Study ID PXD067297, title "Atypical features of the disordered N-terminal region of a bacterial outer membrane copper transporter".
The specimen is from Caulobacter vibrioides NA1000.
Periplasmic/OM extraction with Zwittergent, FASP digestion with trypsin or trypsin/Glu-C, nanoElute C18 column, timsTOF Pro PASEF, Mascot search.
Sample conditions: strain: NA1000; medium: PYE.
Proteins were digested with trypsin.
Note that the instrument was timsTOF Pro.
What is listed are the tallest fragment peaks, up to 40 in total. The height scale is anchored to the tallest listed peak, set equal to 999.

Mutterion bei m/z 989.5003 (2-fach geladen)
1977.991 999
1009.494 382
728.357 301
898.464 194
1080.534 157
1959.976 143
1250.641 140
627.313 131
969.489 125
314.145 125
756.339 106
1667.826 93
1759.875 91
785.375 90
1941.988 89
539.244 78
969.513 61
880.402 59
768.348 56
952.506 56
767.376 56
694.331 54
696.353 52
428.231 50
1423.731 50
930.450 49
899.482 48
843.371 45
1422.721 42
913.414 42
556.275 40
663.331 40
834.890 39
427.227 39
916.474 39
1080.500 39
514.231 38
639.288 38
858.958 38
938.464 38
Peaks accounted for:
314.145: b4
427.227: b5
539.244: b6-NH3
556.275: b6
627.313: b7
728.357: b8
756.339: y7
767.376: b9-H2O
768.348: b9-NH3
785.375: b9
898.464: b10
969.489: b11
1009.494: y9
1080.534: y10
1250.641: y12
1422.721: y14
1423.731: y14 isotope
1977.991: precursor
Peptide: NAAGLEATGIAPRPPAIDDE
Probability: 0.90
Modifications: none; Calculated monoisotopic mass: 1976.9803 Da; Matched intensity: 71%; Source protein: Palmitoyl-protein thioesterase ABHD10, mitochondrial (CCNA_01105, A0A0H3C5J8); Position in protein: 271-290; Measured neutral mass: 1976.986 Da